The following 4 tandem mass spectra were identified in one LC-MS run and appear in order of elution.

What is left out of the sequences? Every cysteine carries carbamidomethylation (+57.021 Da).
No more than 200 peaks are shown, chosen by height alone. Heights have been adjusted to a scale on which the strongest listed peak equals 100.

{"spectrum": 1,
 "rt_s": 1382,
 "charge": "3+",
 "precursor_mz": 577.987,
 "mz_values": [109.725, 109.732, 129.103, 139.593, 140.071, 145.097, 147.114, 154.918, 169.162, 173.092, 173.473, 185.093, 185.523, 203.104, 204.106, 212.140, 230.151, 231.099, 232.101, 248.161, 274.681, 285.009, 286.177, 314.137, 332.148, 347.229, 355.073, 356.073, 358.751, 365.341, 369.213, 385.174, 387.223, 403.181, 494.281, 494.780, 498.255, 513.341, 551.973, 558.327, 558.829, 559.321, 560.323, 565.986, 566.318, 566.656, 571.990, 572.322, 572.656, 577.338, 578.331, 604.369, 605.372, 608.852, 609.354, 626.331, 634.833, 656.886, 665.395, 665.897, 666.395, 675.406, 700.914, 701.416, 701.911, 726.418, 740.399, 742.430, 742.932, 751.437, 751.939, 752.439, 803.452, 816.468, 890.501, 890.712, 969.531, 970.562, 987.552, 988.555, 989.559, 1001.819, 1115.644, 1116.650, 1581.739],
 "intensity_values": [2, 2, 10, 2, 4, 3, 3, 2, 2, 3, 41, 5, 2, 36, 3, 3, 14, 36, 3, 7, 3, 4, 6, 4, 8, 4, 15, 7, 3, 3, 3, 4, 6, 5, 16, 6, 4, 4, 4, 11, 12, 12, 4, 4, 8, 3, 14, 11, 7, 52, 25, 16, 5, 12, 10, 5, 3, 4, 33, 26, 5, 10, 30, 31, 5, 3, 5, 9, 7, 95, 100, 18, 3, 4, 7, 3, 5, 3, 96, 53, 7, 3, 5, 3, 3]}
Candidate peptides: {"TETALTKPSGAAGTVVTK": 0.99}
Labelled peaks:
129.103 y1-18
145.097 int TA-28
147.114 y1
173.092 int TA
185.093 int PS
203.104 a2
204.106 a2 13C
230.151 y2-18
231.099 b2
232.101 b2 13C
248.161 y2
286.177 int TAL
314.137 b3-18
332.148 b3
347.229 y3
385.174 b4-18
387.223 int TALT
403.181 b4
494.281 y11^2
494.780 y11^2 13C
498.255 b5-18
558.327 y12^2
558.829 y12^2 13C
571.990 p-18^3
572.322 p-18^3 13C
572.656 p-18^3 13C2
604.369 y6
605.372 y6 13C
608.852 y13^2
609.354 y13^2 13C
634.833 b14-18^2
656.886 y14-17^2
665.395 y14^2
665.897 y14^2 13C
666.395 y14^2 13C2
675.406 y7
700.914 y15^2
701.416 y15^2 13C
742.430 y16-18^2
742.932 y16-18^2 13C
751.437 y16^2
751.939 y16^2 13C
752.439 y16^2 13C2
890.501 y10
987.552 y11
988.555 y11 13C
989.559 y11 13C2
1115.644 y12
1116.650 y12 13C

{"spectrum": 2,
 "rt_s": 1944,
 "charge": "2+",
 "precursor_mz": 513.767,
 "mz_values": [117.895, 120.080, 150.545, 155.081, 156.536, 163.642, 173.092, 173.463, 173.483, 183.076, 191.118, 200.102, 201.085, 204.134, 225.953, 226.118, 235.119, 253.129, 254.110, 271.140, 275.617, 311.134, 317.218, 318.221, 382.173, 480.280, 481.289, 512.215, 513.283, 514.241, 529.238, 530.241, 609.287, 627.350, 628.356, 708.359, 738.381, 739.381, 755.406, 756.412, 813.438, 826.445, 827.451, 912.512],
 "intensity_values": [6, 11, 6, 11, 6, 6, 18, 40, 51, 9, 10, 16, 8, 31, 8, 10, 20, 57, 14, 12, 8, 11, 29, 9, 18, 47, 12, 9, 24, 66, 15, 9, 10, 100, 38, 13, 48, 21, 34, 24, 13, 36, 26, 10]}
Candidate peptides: {"EAAQFYLGK": 0.99}
Labelled peaks:
120.080 imm F
173.092 a2
183.076 b2-18
200.102 int AQ
201.085 b2
204.134 y2
254.110 b3-18
271.140 int AAQ
317.218 y3
318.221 y3 13C
382.173 b4-18
480.280 y4
529.238 b5-18
530.241 b5-18 13C
627.350 y5
628.356 y5 13C
738.381 y6-17
739.381 y6-17 13C
755.406 y6
756.412 y6 13C
826.445 y7
827.451 y7 13C

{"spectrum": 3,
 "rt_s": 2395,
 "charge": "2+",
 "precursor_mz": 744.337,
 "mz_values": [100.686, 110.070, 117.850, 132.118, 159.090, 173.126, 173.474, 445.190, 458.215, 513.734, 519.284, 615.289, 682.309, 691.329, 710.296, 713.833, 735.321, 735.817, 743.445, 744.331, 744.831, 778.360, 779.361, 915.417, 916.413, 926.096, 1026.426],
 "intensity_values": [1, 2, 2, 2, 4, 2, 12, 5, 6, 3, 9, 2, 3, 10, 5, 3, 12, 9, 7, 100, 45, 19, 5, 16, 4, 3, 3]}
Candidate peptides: {"[Gln->pyro-Glu]-QFWQHSGDGISSR": 0.99}
Labelled peaks:
110.070 imm H
159.090 imm W
445.190 b3
458.215 y9^2
513.734 y10-17^2
519.284 y5
615.289 y11^2
682.309 a5
691.329 y7
710.296 b5
735.321 p-18^2
735.817 p-18^2 13C
744.331 p^2
744.831 p^2 13C
778.360 y8
779.361 y8 13C
915.417 y9
916.413 y9 13C

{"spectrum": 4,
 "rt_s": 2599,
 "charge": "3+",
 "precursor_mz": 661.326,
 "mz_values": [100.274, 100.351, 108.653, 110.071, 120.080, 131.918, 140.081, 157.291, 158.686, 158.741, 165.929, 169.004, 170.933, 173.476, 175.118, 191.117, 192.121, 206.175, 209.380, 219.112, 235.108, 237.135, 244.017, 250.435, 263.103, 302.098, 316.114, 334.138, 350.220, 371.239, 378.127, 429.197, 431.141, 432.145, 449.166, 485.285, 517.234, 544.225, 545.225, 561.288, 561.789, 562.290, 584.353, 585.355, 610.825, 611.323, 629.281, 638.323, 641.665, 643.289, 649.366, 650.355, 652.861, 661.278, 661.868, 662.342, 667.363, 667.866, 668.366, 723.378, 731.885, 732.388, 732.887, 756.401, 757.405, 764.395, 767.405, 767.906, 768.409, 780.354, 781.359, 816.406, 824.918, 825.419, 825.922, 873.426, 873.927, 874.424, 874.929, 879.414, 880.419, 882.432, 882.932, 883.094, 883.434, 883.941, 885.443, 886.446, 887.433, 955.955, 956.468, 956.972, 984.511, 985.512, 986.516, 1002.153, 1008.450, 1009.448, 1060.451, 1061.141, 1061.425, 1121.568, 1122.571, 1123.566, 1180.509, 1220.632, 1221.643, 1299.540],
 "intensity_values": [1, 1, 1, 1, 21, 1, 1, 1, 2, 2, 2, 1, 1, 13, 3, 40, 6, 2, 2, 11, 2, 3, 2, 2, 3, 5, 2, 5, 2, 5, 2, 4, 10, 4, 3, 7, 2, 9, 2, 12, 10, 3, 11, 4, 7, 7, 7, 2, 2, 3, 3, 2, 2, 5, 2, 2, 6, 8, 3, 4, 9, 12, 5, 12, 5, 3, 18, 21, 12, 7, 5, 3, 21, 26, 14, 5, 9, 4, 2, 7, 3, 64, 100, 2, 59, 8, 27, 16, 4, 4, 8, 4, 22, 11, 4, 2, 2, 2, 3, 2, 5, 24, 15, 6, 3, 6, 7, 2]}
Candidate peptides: {"AFDDAEIVHVEGDVNPVR": 0.99}
Labelled peaks:
110.071 imm H
120.080 imm F
175.118 y1
191.117 a2
192.121 a2 13C
219.112 b2
235.108 int FD-28
237.135 int VH
263.103 int FD
302.098 int DDA
316.114 int DAE
334.138 b3
350.220 int IVH
371.239 y3
378.127 int FDD
429.197 int DAEI
431.141 int DDAE
432.145 int DDAE 13C
449.166 b4
485.285 y4
561.288 y10^2
561.789 y10^2 13C
562.290 y10^2 13C2
584.353 y5
585.355 y5 13C
610.825 y11^2
611.323 y11^2 13C
667.363 y12^2
667.866 y12^2 13C
668.366 y12^2 13C2
723.378 y13-17^2
731.885 y13^2
732.388 y13^2 13C
732.887 y13^2 13C2
756.401 y7
757.405 y7 13C
767.405 y14^2
767.906 y14^2 13C
768.409 y14^2 13C2
816.406 y15-17^2
824.918 y15^2
825.419 y15^2 13C
825.922 y15^2 13C2
873.426 y16-18^2
873.927 y16-17^2
874.424 y16-17^2 13C
874.929 y16-17^2 13C2
882.432 y16^2
882.932 y16^2 13C
883.434 y16^2 13C2
883.941 y16^2 13C3
885.443 y8
886.446 y8 13C
955.955 y17^2
984.511 y9
985.512 y9 13C
986.516 y9 13C2
1121.568 y10
1122.571 y10 13C
1123.566 y10 13C2
1220.632 y11
1221.643 y11 13C

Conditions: The sample comes from Schizosaccharomyces japonicus. The study asks which proteins stably or transiently associate with the nuclear poly(A)-binding protein Pab2 in fission yeast Schizosaccharomyces japonicus, as part of work on Pab2's role in centromeric heterochromatin. Biotinylated proteins from a strain expressing Pab2-TurboID were compared with those from the untagged parental strain. Recorded for this sample: material: vegetative cells; genotype: Pab2-TurboID fusion; treatment: bait: Pab2-TurboID proximity labeling; extract: streptavidin enrichment of biotinylated proteins. Peptides were generated by digestion with trypsin. Instrument: Orbitrap Fusion; fragmentation: HCD.